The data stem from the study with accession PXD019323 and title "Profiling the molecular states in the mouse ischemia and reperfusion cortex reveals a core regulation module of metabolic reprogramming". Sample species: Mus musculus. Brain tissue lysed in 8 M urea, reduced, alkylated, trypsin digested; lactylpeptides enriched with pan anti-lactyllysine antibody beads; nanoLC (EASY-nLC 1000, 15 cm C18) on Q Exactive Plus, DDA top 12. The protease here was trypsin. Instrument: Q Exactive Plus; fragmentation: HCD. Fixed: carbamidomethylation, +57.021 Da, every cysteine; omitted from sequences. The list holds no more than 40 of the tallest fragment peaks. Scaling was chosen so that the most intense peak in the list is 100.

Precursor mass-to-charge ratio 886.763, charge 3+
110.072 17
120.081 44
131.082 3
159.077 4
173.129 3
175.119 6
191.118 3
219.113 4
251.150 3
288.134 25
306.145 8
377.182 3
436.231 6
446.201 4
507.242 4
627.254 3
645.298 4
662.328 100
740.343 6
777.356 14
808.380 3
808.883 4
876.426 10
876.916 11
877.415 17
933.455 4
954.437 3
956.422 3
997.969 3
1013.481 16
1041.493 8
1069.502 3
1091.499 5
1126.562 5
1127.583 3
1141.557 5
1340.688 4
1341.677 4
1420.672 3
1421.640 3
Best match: GTFASLSELHCDK[hydroxyisobutyryl]LHVDPENFR
Conf.: 0.90
Modifications: hydroxyisobutyrylation on K13; Chemical formula: C116H176N32O38S; Calculated monoisotopic mass: 2657.2544 Da; Explained intensity: 90%; Neutral mass: 2657.267 Da; Order not shown by the fragments: G1-T2, S5-L6, C11-D12, P18-E19, N20-F21
Peak identities:
110.072 17 imm. H
120.081 44 imm. F
131.082 3 a2
159.077 4 b2
173.129 3 ?
175.119 6 y1
191.118 3 internal-FA-28
219.113 4 internal-FA
251.150 3 internal-LH
288.134 25 b3-18
306.145 8 b3
377.182 3 b4
436.231 6 y3
446.201 4 b5-18
507.242 4 y8^2
627.254 3 internal-HCDK[hydroxyisobutyryl]
645.298 4 y5-17
662.328 100 y5
740.343 6 ?
777.356 14 y6
808.380 3 y12^2
808.883 4 y12^2 iso1
876.426 10 y7
876.916 11 y13^2
877.415 17 y13^2 iso1
933.455 4 y14^2
954.437 3 ?
956.422 3 ?
997.969 3 y15^2
1013.481 16 y8
1041.493 8 y16^2
1069.502 3 ?
1091.499 5 ?
1126.562 5 y9
1127.583 3 ?
1141.557 5 y18^2
1340.688 4 y10
1341.677 4 ?
1420.672 3 ?
1421.640 3 ?